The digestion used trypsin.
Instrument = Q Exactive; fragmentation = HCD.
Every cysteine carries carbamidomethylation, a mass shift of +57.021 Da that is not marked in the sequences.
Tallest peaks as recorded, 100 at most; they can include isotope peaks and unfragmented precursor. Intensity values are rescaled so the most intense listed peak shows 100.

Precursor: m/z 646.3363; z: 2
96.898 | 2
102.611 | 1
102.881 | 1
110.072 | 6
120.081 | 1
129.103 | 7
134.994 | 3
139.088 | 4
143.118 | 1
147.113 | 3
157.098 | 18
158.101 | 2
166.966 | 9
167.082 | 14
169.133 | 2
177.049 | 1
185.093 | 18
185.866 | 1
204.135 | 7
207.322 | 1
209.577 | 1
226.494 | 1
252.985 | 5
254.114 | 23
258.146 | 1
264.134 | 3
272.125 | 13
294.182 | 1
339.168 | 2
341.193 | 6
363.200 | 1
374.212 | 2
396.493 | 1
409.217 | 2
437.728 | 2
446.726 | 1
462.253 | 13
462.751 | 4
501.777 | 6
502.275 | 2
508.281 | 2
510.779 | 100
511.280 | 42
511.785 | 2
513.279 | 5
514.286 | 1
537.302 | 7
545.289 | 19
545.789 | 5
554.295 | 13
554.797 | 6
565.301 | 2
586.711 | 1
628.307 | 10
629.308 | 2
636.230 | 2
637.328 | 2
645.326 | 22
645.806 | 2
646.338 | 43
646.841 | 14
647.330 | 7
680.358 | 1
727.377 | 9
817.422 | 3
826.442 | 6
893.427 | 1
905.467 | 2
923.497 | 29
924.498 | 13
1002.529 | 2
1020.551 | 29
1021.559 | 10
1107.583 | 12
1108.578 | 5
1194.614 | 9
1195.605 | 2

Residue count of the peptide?
Peptide length = 13 residues.

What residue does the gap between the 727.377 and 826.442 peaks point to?
gap=99.065; residue=valine (V); residue mass=99.068

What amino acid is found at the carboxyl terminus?
It is lysine (K).

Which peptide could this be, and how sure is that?
PSSPPVVDTAHGK
P(correct): 99%

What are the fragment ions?
110.07 [imm. H], 129.10 [y1-H2O], 147.11 [y1], 157.10 [a2], 158.10 [a2+i], 167.08 [b2-H2O], 185.09 [b2], 204.14 [y2], 254.11 [b3-H2O], 272.13 [b3], 294.18 [int(PPV)], 341.19 [y3], 462.25 [y9^2], 462.75 [y9^2+i], 501.78 [y10-H2O^2], 502.28 [y10-H2O^2+i], 508.28 [int(PPVVD)], 510.78 [y10^2], 511.28 [y10^2+i], 511.79 [y10^2+2i], 513.28 [y5], 514.29 [y5+i], 537.30 [a6], 545.29 [y11-H2O^2], 545.79 [y11-H2O^2+i], 554.30 [y11^2], 554.80 [y11^2+i], 565.30 [b6], 628.31 [y6], 629.31 [y6+i], 637.33 [prec-H2O^2], 646.34 [prec^2], 646.84 [prec^2+i], 727.38 [y7], 826.44 [y8], 923.50 [y9], 924.50 [y9+i], 1020.55 [y10], 1021.56 [y10+i], 1107.58 [y11], 1108.58 [y11+i], 1194.61 [y12]

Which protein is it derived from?
Carboxylesterase 1F (Ces1f, Q91WU0), residues 20 to 32.

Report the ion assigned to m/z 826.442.
m/z 826.442 corresponds to y8, i.e. the last 8 residues (VVDTAHGK), charge 1+.

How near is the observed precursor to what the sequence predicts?
The computed m/z is 646.3357; the error is therefore +1.0 ppm.

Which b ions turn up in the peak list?
b2, b3 and b6.